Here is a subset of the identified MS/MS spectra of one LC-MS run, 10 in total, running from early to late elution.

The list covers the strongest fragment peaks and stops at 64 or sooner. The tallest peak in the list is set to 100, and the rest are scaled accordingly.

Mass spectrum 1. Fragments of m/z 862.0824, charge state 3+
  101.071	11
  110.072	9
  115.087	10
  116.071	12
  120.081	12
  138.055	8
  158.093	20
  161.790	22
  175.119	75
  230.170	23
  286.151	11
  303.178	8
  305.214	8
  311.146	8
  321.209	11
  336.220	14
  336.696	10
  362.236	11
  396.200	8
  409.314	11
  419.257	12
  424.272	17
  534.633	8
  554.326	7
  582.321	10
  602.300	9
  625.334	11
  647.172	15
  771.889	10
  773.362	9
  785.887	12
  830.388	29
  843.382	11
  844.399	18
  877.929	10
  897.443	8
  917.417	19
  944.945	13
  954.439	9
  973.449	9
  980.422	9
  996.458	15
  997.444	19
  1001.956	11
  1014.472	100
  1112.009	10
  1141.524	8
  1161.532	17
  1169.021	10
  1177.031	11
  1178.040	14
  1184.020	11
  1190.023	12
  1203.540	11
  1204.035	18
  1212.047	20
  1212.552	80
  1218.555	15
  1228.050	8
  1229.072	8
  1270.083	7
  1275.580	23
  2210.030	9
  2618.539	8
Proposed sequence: (+304.21)-GGYGGGGSGGGGR(+28.03)GGFPSGGGGGGGQQR (0.85)
Annotated peaks:
101.071: imm Q
120.081: imm F
158.093: y1-NH3
175.119: y1
286.151: y2-NH3
303.178: y2
305.214: whole tag
362.236: b1
419.257: b2
554.326: a3
582.321: b3
602.300: y6
773.362: y9
785.887: b16++
830.388: y10
844.399: y20++
877.929: b18++
897.443: b8
917.417: y11
944.945: y23++
973.449: y24++
996.458: y12-H2O
997.444: y12-NH3
1001.956: y25++
1014.472: y12
1112.009: y27++
1141.524: b26++
1161.532: y13
1218.555: y14
1275.580: y15

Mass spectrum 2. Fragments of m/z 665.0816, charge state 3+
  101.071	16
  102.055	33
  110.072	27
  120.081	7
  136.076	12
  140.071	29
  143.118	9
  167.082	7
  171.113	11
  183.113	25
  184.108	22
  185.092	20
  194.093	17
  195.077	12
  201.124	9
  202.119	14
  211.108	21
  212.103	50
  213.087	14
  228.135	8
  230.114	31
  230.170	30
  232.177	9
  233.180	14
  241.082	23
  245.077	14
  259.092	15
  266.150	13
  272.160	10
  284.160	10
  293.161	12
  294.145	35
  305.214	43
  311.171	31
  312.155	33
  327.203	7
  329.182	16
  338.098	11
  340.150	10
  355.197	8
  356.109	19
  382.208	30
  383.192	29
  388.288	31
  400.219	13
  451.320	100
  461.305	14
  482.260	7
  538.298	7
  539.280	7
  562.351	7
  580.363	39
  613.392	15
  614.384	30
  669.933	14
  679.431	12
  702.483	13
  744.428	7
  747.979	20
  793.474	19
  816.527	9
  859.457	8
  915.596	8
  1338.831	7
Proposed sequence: QTVAVGVIK(+304.21)NVEK(+304.21) (0.99)
Annotated peaks:
101.071: a1
102.055: imm E
143.118: int(VA-CO)
171.113: int(VA)
183.113: int(TV-H2O)
201.124: int(TV)
202.119: a2
212.103: b2-H2O
213.087: b2-NH3
228.135: int(AVG)
230.114: b2
272.160: int(TVA)
305.214: whole tag
311.171: b3-H2O
312.155: b3-NH3
327.203: int(VAVG)
329.182: b3
382.208: b4-H2O
383.192: b4-NH3
400.219: b4
451.320: y1
482.260: b5-NH3
538.298: b6-H2O
539.280: b6-NH3
562.351: y2-H2O
580.363: y2
613.392: y5++
669.933: y6++
679.431: y3
702.483: int(GVIK(+304.21))
747.979: y8++
793.474: y4

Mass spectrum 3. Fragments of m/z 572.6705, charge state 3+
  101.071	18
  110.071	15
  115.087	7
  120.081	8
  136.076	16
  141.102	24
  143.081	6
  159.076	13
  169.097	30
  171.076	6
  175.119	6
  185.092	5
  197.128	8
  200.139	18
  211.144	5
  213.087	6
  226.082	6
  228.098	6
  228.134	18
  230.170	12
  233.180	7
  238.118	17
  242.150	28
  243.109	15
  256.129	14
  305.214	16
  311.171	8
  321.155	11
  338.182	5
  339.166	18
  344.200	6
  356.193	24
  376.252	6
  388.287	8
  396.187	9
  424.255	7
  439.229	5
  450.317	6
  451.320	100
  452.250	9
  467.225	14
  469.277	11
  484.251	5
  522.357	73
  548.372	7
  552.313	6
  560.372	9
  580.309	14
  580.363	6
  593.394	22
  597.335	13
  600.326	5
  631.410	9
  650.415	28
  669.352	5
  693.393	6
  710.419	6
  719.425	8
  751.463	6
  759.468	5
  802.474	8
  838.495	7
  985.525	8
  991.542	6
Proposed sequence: GALQNIIPASTGAAK(+304.21) (0.98)
Annotated peaks:
101.071: a2
115.087: int(AA-CO)
141.102: int(PA-CO)
143.081: int(AA)
159.076: int(AS)
169.097: int(PA)
200.139: int(NI-CO)
211.144: int(IP)
228.134: int(NI)
238.118: int(PAS-H2O)
242.150: b3
243.109: int(QN)
256.129: int(PAS)
305.214: whole tag
356.193: int(LQN)
451.320: y1
467.225: b5-NH3
469.277: int(LQNI)
484.251: b5
522.357: y2
580.309: b6-NH3
593.394: y3
597.335: b6
650.415: y4
693.393: b7-NH3
710.419: b7
751.463: y5
838.495: y6

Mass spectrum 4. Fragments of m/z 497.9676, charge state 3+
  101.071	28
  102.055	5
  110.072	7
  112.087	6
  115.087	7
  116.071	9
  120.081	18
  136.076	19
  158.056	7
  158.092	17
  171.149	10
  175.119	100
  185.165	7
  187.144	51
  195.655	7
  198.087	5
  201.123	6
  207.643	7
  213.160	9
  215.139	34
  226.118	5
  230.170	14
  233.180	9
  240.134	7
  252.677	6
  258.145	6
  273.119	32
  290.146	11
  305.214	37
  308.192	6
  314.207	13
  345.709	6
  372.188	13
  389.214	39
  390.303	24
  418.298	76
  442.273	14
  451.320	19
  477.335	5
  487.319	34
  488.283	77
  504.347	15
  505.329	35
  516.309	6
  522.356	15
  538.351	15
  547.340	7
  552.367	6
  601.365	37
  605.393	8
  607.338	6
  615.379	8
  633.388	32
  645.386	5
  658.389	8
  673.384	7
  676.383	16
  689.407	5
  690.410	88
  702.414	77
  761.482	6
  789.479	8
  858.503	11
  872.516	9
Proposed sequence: (+304.21)-LSQGVTLVVDR at M+1 (0.99)
Annotated peaks:
101.071: imm Q
112.087: imm R-NH3
158.092: y1-NH3
175.119: y1
185.165: int(LV-CO)
187.144: int(TL-CO)
201.123: int(VT)
213.160: int(LV)
215.139: int(TL)
240.134: int(GVT-H2O)
258.145: int(GVT)
273.119: y2-NH3
290.146: y2
305.214: whole tag
314.207: int(VTL)
372.188: y3-NH3
389.214: y3
390.303: a1
418.298: b1
477.335: a2
487.319: b2-H2O
488.283: y4
505.329: b2
601.365: y5
605.393: a3
615.379: b3-H2O
633.388: b3
673.384: b4-NH3
690.410: b4
702.414: y6
761.482: a5
789.479: b5
858.503: y8
872.516: b6-H2O

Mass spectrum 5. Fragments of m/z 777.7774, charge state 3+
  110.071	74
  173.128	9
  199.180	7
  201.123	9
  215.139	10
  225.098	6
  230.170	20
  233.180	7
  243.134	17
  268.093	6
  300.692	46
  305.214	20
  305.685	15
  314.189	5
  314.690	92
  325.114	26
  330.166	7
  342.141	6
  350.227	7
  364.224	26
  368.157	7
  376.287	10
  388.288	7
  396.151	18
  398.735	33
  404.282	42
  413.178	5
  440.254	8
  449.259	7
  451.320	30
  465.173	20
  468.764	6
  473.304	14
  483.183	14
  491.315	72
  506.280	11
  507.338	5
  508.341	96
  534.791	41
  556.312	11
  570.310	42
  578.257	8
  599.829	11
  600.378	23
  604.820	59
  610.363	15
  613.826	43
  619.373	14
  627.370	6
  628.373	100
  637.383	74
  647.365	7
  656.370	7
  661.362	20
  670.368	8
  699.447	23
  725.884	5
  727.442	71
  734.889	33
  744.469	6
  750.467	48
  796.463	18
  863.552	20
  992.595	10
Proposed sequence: (+304.21)-VSHVS(-18.01)TGGGASLELLEGK(+304.21) (0.85)
Annotated peaks:
110.071: imm H
173.128: int(SL-CO)
201.123: int(SL)
215.139: int(LE-CO)
225.098: int(SH)
243.134: int(LE)
305.214: whole tag
305.685: b3-H2O++
314.690: b3++
330.166: int(SLE)
364.224: b4++
376.287: a1
398.735: b5++
404.282: b1
440.254: b6-H2O++
449.259: b6++
451.320: y1
468.764: b7-H2O++
473.304: b2-H2O
491.315: b2
506.280: b8++
508.341: y2
534.791: b9++
570.310: b10++
600.378: a3
604.820: b11-H2O++
610.363: b3-H2O
613.826: b11++
619.373: y3-H2O
628.373: b3
637.383: y3
661.362: b12-H2O++
670.368: b12++
699.447: a4
725.884: b13-H2O++
727.442: b4
734.889: b13++
750.467: y4
796.463: b5
863.552: y5
992.595: y6

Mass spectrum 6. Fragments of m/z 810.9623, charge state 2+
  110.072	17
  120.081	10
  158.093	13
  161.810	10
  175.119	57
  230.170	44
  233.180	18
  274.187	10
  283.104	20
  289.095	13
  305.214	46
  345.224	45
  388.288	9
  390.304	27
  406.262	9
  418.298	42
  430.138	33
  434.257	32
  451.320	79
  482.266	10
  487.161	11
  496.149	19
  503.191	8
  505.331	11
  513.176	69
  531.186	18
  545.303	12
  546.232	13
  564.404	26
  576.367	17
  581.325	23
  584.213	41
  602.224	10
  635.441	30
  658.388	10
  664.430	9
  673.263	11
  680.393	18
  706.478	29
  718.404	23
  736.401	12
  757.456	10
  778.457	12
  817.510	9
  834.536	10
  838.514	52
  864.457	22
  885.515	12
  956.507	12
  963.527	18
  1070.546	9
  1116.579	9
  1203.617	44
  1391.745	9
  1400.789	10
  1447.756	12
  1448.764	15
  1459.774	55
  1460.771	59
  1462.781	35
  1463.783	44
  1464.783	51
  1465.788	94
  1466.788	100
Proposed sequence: (+304.21)-ISAC(+57.02)QVIAEAVR (0.90)
Annotated peaks:
158.093: y1-NH3
175.119: y1
274.187: y2
305.214: whole tag
345.224: y3
390.304: a1
418.298: b1
434.257: y8-H2O++
505.331: b2
545.303: y5
576.367: b3
658.388: y6
736.401: b4
757.456: y7
864.457: b5
885.515: y8
963.527: b6
1116.579: y10
1203.617: y11

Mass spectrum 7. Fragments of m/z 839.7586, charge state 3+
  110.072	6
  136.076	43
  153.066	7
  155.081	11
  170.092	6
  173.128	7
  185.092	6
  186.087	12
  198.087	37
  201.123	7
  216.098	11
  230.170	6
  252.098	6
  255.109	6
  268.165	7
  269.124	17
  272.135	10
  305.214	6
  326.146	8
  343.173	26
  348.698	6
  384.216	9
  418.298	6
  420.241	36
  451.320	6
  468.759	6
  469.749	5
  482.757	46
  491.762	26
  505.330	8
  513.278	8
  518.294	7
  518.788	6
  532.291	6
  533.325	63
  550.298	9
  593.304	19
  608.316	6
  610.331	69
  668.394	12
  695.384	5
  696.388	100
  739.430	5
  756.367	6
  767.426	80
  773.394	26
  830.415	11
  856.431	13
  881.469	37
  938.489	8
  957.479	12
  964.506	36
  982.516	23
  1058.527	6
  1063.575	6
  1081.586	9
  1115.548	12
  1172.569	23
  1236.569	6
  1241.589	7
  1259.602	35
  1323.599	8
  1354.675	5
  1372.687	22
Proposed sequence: (+304.21)-DLYANTVLSGGTTM(+15.99)YPGIAD(-18.01)R (0.85)
Annotated peaks:
136.076: imm Y
155.081: int(PG)
173.128: int(TV-CO)
186.087: int(AN)
198.087: int(NT-H2O)
201.123: int(TV)
216.098: int(NT)
255.109: y2-NH3
268.165: int(PGI)
272.135: y2
305.214: whole tag
326.146: y3-NH3
343.173: y3
420.241: b1
505.330: a2
513.278: y5
533.325: b2
593.304: y6-NH3
610.331: y6
668.394: a3
696.388: b3
739.430: a4
756.367: y7-NH3
767.426: b4
773.394: y7
856.431: y8-CH4SO
881.469: b5
957.479: y9-CH4SO
964.506: b6-H2O
982.516: b6
1058.527: y10-CH4SO
1063.575: b7-H2O
1081.586: b7
1115.548: y11-CH4SO
1172.569: y12-CH4SO
1236.569: y12
1259.602: y13-CH4SO
1323.599: y13
1372.687: y14-CH4SO

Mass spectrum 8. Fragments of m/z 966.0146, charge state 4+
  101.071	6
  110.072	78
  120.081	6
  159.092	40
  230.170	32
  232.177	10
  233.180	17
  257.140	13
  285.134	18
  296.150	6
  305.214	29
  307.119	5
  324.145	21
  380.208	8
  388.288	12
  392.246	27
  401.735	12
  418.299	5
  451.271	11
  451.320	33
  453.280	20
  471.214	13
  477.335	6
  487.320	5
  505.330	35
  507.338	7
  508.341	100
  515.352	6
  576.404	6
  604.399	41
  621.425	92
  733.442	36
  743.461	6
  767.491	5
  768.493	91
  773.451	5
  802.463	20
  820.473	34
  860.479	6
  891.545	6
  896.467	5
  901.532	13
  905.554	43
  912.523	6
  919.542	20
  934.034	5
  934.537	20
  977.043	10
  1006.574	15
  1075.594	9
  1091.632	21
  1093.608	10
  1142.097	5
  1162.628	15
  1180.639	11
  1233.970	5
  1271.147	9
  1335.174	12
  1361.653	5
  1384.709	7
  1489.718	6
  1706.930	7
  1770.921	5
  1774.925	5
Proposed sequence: (+304.21)-SLVESVSSSPNK(+304.21)ESNEEEQVWHFLGK(+304.21) at M+2 (0.99)
Annotated peaks:
101.071: imm Q
110.072: imm H
120.081: imm F
159.092: imm W
257.140: int(HF-CO)
285.134: int(HF)
296.150: int(WH-CO)
305.214: whole tag
324.145: int(WH)
392.246: b1
451.320: y1
453.280: y5++
471.214: int(WHF)
477.335: a2
487.320: b2-H2O
505.330: b2
508.341: y2
576.404: a3
604.399: b3
621.425: y3
733.442: b4
768.493: y4
773.451: int(PNK(+304.21)E)
802.463: b5-H2O
820.473: b5
860.479: int(PNK(+304.21)ES)
891.545: a6
901.532: b6-H2O
905.554: y5
912.523: b12++
919.542: b6
977.043: b13++
1006.574: b7
1075.594: b8-H2O
1091.632: y6
1093.608: b8
1142.097: b16++
1162.628: b9-H2O
1180.639: b9
1271.147: b18++
1335.174: b19++
1384.709: b20++

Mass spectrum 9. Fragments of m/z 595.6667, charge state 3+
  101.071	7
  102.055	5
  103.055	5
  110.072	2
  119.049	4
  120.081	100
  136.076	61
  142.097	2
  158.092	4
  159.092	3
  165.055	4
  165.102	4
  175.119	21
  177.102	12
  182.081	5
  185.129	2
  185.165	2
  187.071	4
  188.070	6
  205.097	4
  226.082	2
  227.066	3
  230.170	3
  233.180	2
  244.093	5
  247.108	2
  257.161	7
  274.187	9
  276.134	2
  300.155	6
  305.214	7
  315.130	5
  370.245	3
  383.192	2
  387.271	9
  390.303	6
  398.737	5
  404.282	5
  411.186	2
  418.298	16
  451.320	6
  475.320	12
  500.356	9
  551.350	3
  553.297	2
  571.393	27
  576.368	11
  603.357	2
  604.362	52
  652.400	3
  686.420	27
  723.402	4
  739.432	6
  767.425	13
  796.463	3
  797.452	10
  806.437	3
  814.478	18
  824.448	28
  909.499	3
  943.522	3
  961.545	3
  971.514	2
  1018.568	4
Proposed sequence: (+304.21)-LGEYGFQN(+0.98)ALIVR (0.99)
Annotated peaks:
101.071: imm Q
102.055: imm E
120.081: imm F
136.076: imm Y
158.092: y1-NH3
175.119: y1
177.102: int(GF-CO)
185.129: int(AL)
187.071: int(GE)
205.097: int(GF)
244.093: int(QN(+0.98))
257.161: y2-NH3
274.187: y2
276.134: int(FQ)
300.155: int(N(+0.98)AL)
305.214: whole tag
315.130: int(QN(+0.98)A)
370.245: y3-NH3
387.271: y3
390.303: a1
418.298: b1
475.320: b2
500.356: y4
571.393: y5
576.368: a3
604.362: b3
686.420: y6
739.432: a4
767.425: b4
797.452: y7-NH3
806.437: b5-H2O
814.478: y7
824.448: b5
943.522: a6
961.545: y8
971.514: b6
1018.568: y9

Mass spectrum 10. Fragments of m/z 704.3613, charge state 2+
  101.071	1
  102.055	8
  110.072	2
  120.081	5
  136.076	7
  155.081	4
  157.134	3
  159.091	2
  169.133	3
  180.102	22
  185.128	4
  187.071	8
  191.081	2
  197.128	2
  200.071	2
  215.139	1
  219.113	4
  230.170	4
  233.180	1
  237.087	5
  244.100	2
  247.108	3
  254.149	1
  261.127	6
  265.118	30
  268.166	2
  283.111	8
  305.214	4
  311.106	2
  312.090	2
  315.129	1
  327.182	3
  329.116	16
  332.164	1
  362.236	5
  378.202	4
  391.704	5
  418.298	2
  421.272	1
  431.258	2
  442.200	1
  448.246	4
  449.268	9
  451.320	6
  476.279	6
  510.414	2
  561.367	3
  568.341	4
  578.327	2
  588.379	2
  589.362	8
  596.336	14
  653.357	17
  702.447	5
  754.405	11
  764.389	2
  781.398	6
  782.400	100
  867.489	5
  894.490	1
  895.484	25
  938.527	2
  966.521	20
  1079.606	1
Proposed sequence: (+304.21)-GSFGELALM(+15.99)Y (0.99)
Annotated peaks:
102.055: imm E
120.081: imm F
136.076: imm Y
157.134: int(LA-CO)
185.128: int(LA)
187.071: int(GE)
261.127: int(LM(+15.99))
265.118: y2-CH4SO
305.214: whole tag
311.106: y2-H2O
329.116: y2
332.164: int(ALM(+15.99))
362.236: b1
378.202: y3-CH4SO
421.272: a2
431.258: b2-H2O
442.200: y3
449.268: b2
568.341: a3
578.327: b3-H2O
596.336: b3
653.357: b4
754.405: a5
764.389: b5-H2O
782.400: b5
867.489: a6
895.484: b6
938.527: a7
966.521: b7
1079.606: b8

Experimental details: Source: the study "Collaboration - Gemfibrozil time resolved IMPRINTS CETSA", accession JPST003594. Biological source: Homo sapiens. Sample conditions: strain: PC3; fraction: 12. Protein cleavage by trypsin. Instrument: Q Exactive (fragmentation by HCD).